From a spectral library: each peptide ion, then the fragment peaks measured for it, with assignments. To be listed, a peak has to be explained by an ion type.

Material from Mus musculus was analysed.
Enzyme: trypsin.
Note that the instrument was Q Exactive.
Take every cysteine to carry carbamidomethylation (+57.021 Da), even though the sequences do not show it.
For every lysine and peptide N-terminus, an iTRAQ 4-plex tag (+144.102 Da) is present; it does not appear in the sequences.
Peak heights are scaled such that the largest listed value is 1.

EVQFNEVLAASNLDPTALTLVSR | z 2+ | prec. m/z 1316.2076
957.572		1.00 "y9"
501.279		0.49 "b3"
891.432		0.36 "b6"
274.152		0.27 "b1"
373.220		0.22 "b2"
762.389		0.19 "b5"
648.347		0.17 "b4"
246.156		0.13 "a1"
175.119		0.13 "y1"
990.498		0.13 "b7"
473.283		0.10 "a3"
863.435		0.09 "a6"
620.352		0.08 "a4"
145.108		0.07 "whole tag"
939.558		0.06 "y9-H2O"
345.225		0.05 "a2"
1528.830		0.05 "y15"
759.470		0.05 "y7"
474.303		0.05 "y4"
361.221		0.05 "y3"
874.408		0.04 "b6-NH3"
873.421		0.04 "b6-H2O"
1174.625		0.04 "b9"
1457.805		0.04 "y14"
1103.575		0.04 "b8"
270.145		0.04 "int PTA"
597.358		0.04 "int PTALTL"
1641.914		0.04 "y16"
575.350		0.04 "y5"
688.433		0.03 "y6"
962.502		0.03 "a7"
215.138		0.03 "int LT"
355.232		0.03 "int VLAA"
252.134		0.03 "int PTA-H2O"
Posterior probability: 99%

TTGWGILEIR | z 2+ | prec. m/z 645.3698
288.203		1.00 "y2"
1044.584		0.89 "y9"
175.119		0.70 "y1"
647.327		0.58 "b5"
700.435		0.55 "y6"
943.536		0.49 "y8"
218.162		0.44 "a1"
246.157		0.32 "b1"
760.411		0.32 "b6"
145.109		0.28 "whole tag"
562.311		0.25 "a4"
886.515		0.24 "y7"
404.226		0.18 "b3"
271.176		0.18 "y2-NH3"
158.092		0.15 "y1-NH3"
530.330		0.13 "y4"
159.091		0.13 "imm. W"
1002.539		0.13 "b8"
873.497		0.12 "b7"
732.417		0.11 "a6"
243.134		0.11 "int LE"
590.306		0.11 "b4"
402.177		0.09 "int TGWG"
386.218		0.08 "b3-H2O"
417.245		0.08 "y3"
643.413		0.08 "y5"
347.205		0.07 "b2"
215.139		0.07 "int LE-CO"
513.303		0.07 "y4-NH3"
413.240		0.06 "int GILE"
636.365		0.06 "precursor-H2O++"
Posterior probability: 99%

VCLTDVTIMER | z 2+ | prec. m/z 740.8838
175.119		1.00 "y1"
145.108		0.60 "whole tag"
1237.594		0.45 "y10"
748.403		0.44 "y6"
133.043		0.22 "imm. C(cam)"
404.209		0.22 "b2"
158.092		0.21 "y1-NH3"
244.179		0.20 "b1"
216.183		0.18 "a1"
964.477		0.16 "y8"
1077.562		0.14 "y9"
733.368		0.12 "b5"
112.087		0.11 "imm. R-NH3"
863.427		0.11 "y7"
376.213		0.10 "a2"
Posterior probability: 99%